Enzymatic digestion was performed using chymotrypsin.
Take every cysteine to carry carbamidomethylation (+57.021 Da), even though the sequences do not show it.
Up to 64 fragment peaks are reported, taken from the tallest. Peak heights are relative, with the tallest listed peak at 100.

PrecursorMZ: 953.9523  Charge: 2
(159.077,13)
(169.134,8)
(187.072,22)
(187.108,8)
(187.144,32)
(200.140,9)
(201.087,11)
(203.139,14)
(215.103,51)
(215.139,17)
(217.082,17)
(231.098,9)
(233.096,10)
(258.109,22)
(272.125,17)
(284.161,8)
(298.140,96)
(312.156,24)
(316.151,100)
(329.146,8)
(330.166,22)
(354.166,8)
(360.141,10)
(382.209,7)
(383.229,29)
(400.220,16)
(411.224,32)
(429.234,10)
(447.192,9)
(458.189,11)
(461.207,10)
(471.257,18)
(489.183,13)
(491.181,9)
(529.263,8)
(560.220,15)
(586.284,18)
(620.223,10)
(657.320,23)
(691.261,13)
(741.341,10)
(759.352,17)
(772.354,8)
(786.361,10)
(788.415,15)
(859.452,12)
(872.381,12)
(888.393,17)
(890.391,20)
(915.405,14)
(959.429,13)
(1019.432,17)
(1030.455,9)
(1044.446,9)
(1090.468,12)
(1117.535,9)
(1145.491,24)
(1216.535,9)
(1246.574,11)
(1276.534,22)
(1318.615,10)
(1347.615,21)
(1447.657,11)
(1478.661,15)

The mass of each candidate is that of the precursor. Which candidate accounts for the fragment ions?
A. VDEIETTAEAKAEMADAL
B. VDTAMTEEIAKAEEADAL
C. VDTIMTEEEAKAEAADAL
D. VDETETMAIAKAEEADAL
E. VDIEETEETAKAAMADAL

Candidate C, VDTIMTEEEAKAEAADAL.

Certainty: 99%
Assigned peaks:
159.077 internal AD-CO
187.072 internal AD
187.108 a2
187.144 internal TI-CO
200.140 internal AK
201.087 internal EA
203.139 y2
215.103 b2
215.139 internal TI
217.082 internal DT
231.098 internal TE
233.096 internal MT
258.109 internal AAD
272.125 internal AEA
298.140 b3-H2O
312.156 internal DTI-H2O
316.151 b3
329.146 internal AADA
330.166 internal DTI
360.141 internal TEE
400.220 internal EAKA
411.224 b4-H2O
429.234 b4
461.207 internal DTIM
489.183 internal TEEE
491.181 internal MTEE
772.354 b7-H2O
786.361 b15-H2O²⁺
788.415 y8
859.452 y9
888.393 b17²⁺
1117.535 y11
1246.574 y12
1318.615 b12
1347.615 y13
1447.657 b13
1478.661 y14